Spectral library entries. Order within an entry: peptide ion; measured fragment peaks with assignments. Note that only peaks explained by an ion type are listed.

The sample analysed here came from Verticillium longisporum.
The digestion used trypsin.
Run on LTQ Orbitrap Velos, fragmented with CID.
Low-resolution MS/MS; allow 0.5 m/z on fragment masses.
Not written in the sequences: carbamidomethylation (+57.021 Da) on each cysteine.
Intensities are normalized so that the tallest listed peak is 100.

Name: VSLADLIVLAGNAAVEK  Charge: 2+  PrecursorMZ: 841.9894
(276.3, 9.0) [y2]  (375.3, 30.7) [y3]  (429.1, 5.2) [y4-NH3]  (517.2, 11.8) [y5]  (631.5, 21.9) [y6]
(632.4, 10.2) [y6+i]  (688.4, 100.0) [y7]  (689.5, 14.0) [y7+i]  (759.4, 32.1) [y8]  (760.4, 3.8) [y8+i]
(855.5, 10.6) [y9-NH3]  (872.8, 30.7) [y9]  (924.6, 40.0) [b9]  (1052.8, 4.8) [b11]  (1066.6, 4.1) [y11-H2O]
(1166.7, 11.3) [b12]  (1197.6, 7.6) [y12]  (1219.8, 9.2) [b13-H2O]  (1308.6, 11.9) [b14]  (1407.9, 24.0) [b15]
Confidence: 0.99

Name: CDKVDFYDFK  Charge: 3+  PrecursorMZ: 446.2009
(129.2, 2.4) [y1-H2O]  (276.1, 4.8) [b2]  (286.7, 3.9) [y4²⁺]  (294.3, 52.1) [y2]  (309.8, 10.5) [b5²⁺]
(360.5, 4.4) [y5²⁺]  (383.2, 5.4) [b6²⁺]  (409.2, 4.5) [y3]  (503.4, 5.5) [b4]  (504.5, 1.8) [b4+i]
(513.5, 22.6) [b8-H2O²⁺]  (522.4, 100.0) [b8²⁺]  (572.4, 13.1) [y4]  (573.3, 4.7) [y4+i]  (618.3, 6.0) [b5]
(719.3, 5.8) [y5]  (720.2, 3.0) [y5+i]  (765.3, 8.8) [b6]  (766.5, 3.4) [b6+i]
Confidence: 0.99

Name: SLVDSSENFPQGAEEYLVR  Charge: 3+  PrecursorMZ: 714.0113
(274.4, 19.6) [y2]  (387.4, 8.6) [y3]  (490.5, 10.9) [b9²⁺]  (550.3, 15.8) [y4]  (551.3, 6.4) [y4+i]
(581.3, 100.0) [y10²⁺]  (631.4, 10.6) [b12²⁺]  (654.8, 17.4) [y11²⁺]  (731.4, 7.8) [b14²⁺]  (776.6, 9.2) [y13²⁺]
(796.3, 9.0) [b15²⁺]  (832.5, 13.6) [b8]  (833.3, 5.4) [b8+i]  (877.7, 17.1) [b16²⁺]  (879.7, 8.2) [y7]
(919.6, 5.2) [y8-NH3]  (921.1, 40.2) [y16²⁺]  (925.2, 11.9) [b17-H2O²⁺]  (933.9, 40.4) [b17²⁺]  (936.7, 18.9) [y8]
(979.5, 75.0) [b9]  (980.4, 16.7) [b9+i]  (983.5, 30.1) [b18²⁺]  (1064.6, 5.2) [y9]  (1076.6, 5.3) [b10]
(1161.7, 20.7) [y10]  (1162.6, 5.5) [y10+i]
Confidence: 0.99